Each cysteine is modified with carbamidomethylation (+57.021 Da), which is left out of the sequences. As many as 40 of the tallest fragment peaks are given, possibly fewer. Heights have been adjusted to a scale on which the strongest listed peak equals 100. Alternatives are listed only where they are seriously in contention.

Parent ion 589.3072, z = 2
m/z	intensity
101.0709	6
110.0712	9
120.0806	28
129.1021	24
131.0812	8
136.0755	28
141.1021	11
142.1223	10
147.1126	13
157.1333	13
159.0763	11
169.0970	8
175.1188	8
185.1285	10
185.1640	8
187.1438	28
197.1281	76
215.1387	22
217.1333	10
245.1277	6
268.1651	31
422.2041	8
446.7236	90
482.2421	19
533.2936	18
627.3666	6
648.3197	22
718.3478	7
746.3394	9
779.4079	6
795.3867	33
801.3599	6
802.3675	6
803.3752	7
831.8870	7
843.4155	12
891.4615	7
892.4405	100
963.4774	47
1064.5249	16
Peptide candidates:
* LTAPFDGSIEK, 99%
Mods: none
Error: -2.4 ppm
Share of listed intensity explained: 76%
Backbone bonds with an ion: 7 of 10
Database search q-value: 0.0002
Measured neutral mass: 1176.600 Da
Residues the ladder does not order: G7-E10
Ion assignments: 147.1126 [y(1)] | 533.2936 [y(5)] | 648.3197 [y(6)] | 795.3867 [y(7)] | 892.4405 [y(8)] | 446.7236 [y(8)^2] | 963.4774 [y(9)] | 482.2421 [y(9)^2] | 1064.5249 [y(10)] | 215.1387 [b(2)] | 129.1021 [y(1)-H2O] | 197.1281 [b(2)-H2O] | 268.1651 [b(3)-H2O] | 187.1438 [a(2)] | 141.1021 [internal AP-CO] | 169.0970 [internal AP] | 217.1333 [internal PF-CO] | 245.1277 [internal PF] | 120.0806 [Imm-F]

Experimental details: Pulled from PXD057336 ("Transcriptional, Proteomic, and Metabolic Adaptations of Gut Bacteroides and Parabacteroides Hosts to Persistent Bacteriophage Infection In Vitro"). Proteins were proteolysed with trypsin. Recorded with HCD fragmentation (instrument: Orbitrap Exploris 480).